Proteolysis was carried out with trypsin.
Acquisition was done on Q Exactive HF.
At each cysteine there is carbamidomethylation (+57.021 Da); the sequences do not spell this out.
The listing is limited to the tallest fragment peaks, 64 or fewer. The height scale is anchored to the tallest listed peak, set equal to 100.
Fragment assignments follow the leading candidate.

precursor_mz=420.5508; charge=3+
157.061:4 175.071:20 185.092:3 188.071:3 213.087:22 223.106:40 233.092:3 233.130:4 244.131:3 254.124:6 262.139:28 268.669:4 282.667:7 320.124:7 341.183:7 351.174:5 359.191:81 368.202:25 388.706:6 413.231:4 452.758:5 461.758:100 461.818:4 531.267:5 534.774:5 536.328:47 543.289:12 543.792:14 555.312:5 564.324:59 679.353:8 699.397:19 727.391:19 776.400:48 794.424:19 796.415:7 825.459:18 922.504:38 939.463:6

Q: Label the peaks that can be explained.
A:
  262.139 y2 +DK
  359.191 y3 +P
  555.312 y5 +PV
  825.459 y7 +NR
  413.231 y7++
  922.504 y8 +P
  461.758 y8++
  543.289 y9++ +Y
  175.071 b2 +SS
  244.131 y2-H2O
  341.183 y3-H2O
  534.774 y9-NH3++
  157.061 b2-H2O
  320.124 b3-H2O
  185.092 int PD-CO
  213.087 int PD
  368.202 int PNR
  531.267 int YPNR
  564.324 int PNRPV
  543.792 y9++ iso1

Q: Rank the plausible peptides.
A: SSYPNRPVPDK
Posterior probability: 0.99

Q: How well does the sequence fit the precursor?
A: With a calculated m/z of 420.5508, the error comes to 0.0 ppm.

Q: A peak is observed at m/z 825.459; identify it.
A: The ion y7 gives the peak at m/z 825.459; it corresponds to the last 7 residues (NRPVPDK), charge 1+.

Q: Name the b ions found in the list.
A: b2.

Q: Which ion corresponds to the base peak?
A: The ion y8++ accounts for m/z 461.758: the last 8 residues (PNRPVPDK), charge 2+.